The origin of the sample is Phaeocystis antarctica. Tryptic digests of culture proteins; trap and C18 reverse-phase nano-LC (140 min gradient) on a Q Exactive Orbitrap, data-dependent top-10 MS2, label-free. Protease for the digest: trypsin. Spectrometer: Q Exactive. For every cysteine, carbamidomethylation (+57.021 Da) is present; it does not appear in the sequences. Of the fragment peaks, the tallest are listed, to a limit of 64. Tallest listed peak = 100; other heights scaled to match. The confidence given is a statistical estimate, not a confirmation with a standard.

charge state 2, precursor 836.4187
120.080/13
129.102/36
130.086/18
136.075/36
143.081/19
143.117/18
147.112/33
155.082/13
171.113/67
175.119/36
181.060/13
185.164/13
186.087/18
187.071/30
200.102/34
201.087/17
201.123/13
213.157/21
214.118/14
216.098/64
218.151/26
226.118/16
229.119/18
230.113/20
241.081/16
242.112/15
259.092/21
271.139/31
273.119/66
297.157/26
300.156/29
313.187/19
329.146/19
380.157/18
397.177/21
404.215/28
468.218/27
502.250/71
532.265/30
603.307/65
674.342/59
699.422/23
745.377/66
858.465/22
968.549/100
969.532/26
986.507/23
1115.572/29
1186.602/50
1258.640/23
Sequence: SQGAAAAEQLAAAQADAK, probability 99%
Mods: none | Monoisotopic mass: 1670.8224 Da | Neutral mass: 1670.823 Da | Order not shown by the fragments: S1-Q2, A15-D16
Explained peaks: y1-H2O = 129.102 | y1-NH3 = 130.086 | internal AA = 143.081 | y1 = 147.112 | internal QG = 186.087 | internal AD = 187.071 | internal AQ = 200.102 | internal AE = 201.087 | y2-NH3 = 201.123 | internal AAA = 214.118 | b2 = 216.098 | y2 = 218.151 | internal AAQ = 271.139 | b3 = 273.119 | internal QLA = 313.187 | internal AEQ = 329.146 | b5-H2O = 397.177 | y4 = 404.215 | b6-H2O = 468.218 | y5 = 532.265 | y6 = 603.307 | y7 = 674.342 | y8 = 745.377 | y9 = 858.465 | y10 = 986.507 | y11 = 1115.572 | y12 = 1186.602